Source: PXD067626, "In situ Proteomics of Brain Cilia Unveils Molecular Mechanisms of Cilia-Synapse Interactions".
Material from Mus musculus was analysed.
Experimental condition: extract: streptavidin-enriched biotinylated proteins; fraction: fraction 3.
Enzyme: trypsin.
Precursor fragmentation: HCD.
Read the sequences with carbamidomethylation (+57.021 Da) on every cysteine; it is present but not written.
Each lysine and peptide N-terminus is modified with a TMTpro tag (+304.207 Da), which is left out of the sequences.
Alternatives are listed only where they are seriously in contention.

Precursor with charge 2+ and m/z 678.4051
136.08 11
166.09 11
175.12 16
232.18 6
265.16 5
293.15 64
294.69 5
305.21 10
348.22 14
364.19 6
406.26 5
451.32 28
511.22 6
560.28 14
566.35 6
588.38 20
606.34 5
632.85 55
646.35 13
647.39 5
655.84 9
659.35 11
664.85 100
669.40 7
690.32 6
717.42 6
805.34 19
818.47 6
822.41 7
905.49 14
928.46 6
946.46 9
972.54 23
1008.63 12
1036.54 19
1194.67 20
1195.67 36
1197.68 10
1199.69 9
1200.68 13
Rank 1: TAEALDK, probability 90%
Mods: only the fixed ones | Chemical formula: C47[13C]14H104N10[15N]4O19 | Share of listed intensity explained: 12% | Backbone bonds with an ion: 4 of 6 | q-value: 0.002 | From protein: Long-chain-fatty-acid--CoA ligase 1 (Acsl1, P41216) | Species: Mus musculus | Order taken from the database: A2-E3, A4-L5
Ion assignments:
mz,ion
305.21,intact tag
406.26,b1
451.32,y1
566.35,y2
606.34,b3
669.40,precursor-18^2
905.49,b6